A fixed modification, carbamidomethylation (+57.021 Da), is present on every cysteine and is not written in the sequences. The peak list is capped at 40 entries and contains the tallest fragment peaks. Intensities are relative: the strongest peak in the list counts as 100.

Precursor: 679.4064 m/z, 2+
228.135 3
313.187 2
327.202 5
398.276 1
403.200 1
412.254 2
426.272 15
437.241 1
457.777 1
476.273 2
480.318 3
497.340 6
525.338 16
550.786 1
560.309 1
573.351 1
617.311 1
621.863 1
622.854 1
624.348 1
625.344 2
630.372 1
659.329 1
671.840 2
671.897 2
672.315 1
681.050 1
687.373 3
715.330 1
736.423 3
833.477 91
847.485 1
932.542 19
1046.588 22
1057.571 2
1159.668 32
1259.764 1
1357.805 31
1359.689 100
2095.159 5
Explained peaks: 228.135 [int(IN)] | 327.202 [int(VIN)] | 398.276 [a4] | 426.272 [b4] | 457.777 [y7-H2O 2+] | 476.273 [y3] | 497.340 [a5] | 525.338 [b5] | 687.373 [int(PIFK[+86.0368]D)] | 736.423 [y5] | 833.477 [y6] | 932.542 [y7] | 1046.588 [y8] | 1159.668 [y9] | 1357.805 [precursor]
Candidate peptides:
- VVINVPIFK[+86.0368]DK (confidence 70%)
- VVINVPIFKDK[+86.0368] (confidence 20%)
These differ only in where the modification sits.
Organism: Mus musculus

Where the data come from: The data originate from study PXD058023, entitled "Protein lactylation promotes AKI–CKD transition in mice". This sample is of Mus musculus origin. Enzyme used for proteolysis: trypsin. Mass spectrometer: timsTOF Pro. Fragment m/z values are singly charged equivalents where a charge could be assigned, and as recorded otherwise.